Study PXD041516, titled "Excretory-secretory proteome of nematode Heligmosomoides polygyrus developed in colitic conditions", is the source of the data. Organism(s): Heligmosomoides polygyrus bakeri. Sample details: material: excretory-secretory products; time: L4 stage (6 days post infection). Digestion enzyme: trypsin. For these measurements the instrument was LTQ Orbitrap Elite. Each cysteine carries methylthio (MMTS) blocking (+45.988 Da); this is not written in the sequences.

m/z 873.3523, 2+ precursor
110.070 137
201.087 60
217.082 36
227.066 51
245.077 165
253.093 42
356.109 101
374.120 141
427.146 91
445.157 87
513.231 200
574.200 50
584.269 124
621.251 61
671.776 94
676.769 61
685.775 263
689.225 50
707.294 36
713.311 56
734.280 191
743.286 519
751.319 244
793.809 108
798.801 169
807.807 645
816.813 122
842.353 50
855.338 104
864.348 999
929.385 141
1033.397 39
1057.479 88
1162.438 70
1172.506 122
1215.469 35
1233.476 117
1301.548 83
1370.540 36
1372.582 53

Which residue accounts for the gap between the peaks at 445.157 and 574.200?
The gap is 129.043, which matches glutamate (E), residue mass 129.043.

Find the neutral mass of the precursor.
1744.690 Da. Working: subtract the proton mass 1.00728 from the m/z, then multiply by 2.

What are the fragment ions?
p-H2O++ = 864.348, b14++ = 807.807, b13++ = 743.286, b12++ = 685.775, y13++ = 751.319, y4 = 513.231, b13-H2O++ = 734.280, b14-H2O++ = 798.801, b2 = 245.077, b3 = 374.120, y8 = 929.385, imm(H) = 110.070, y5 = 584.269, y10 = 1172.506, b11 = 1233.476, b3-H2O = 356.109, b4-H2O = 427.146, y9 = 1057.479, b4 = 445.157, y11 = 1301.548, b10 = 1162.438, b12-H2O++ = 676.769, int(EA) = 201.087, y6 = 713.311, y12 = 1372.582, b2-H2O = 227.066, y7 = 842.353, b6 = 689.225, b5 = 574.200, int(HD) = 253.093, b9 = 1033.397, b12 = 1370.540, a2 = 217.082, b11-H2O = 1215.469

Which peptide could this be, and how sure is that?
EDEAEDKSEEAHDEL [firm, 99%]